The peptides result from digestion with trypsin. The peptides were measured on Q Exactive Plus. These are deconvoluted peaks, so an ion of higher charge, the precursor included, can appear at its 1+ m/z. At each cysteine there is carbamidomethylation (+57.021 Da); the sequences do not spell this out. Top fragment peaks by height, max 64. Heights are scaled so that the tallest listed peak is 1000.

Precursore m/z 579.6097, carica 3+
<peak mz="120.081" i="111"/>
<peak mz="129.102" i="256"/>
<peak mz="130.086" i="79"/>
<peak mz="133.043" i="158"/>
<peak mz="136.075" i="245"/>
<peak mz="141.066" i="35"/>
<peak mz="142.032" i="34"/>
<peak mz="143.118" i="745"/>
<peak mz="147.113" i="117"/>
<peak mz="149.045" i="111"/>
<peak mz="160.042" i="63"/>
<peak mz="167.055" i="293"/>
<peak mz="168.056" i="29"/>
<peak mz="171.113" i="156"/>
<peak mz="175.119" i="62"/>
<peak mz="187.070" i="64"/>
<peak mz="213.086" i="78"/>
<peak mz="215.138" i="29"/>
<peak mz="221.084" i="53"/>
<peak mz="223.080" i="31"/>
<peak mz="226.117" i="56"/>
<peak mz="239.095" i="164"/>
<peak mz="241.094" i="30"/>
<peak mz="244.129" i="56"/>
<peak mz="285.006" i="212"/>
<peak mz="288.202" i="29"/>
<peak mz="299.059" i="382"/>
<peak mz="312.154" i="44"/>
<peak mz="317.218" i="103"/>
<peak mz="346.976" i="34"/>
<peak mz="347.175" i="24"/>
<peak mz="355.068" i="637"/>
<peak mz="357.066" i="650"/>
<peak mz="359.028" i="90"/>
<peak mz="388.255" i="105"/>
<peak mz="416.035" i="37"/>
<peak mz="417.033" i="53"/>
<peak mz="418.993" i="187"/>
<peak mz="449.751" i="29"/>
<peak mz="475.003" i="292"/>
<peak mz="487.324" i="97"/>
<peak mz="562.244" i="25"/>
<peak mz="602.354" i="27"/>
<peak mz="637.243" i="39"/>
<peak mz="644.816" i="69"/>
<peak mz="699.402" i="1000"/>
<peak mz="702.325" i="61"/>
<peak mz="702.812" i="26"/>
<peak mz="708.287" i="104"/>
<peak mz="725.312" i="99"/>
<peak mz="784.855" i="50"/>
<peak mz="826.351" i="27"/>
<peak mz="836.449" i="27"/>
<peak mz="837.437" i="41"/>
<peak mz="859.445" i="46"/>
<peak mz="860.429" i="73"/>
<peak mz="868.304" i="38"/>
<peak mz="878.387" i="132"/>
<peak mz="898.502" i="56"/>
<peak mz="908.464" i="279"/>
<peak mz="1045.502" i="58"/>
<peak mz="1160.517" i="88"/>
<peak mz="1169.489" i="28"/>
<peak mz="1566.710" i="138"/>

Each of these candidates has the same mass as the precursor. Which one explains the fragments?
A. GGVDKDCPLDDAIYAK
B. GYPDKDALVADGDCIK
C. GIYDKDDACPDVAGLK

C fits best. Matches (b and y ions) = 2 for A, 2 for B and 13 for C.

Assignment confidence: 99%
Peaks accounted for:
147.113 → y1
317.218 → y3
388.255 → y4
487.324 → y5
602.354 → y6
699.402 → y7
1045.502 → y10
1160.517 → y11
644.816 → y12^2+
702.325 → y13^2+
1566.710 → y14
171.113 → b2
878.387 → b8
129.102 → y1-18
130.086 → y1-17
143.118 → a2
312.154 → int. PDV
133.043 → immonium C(cam)
136.075 → immonium Y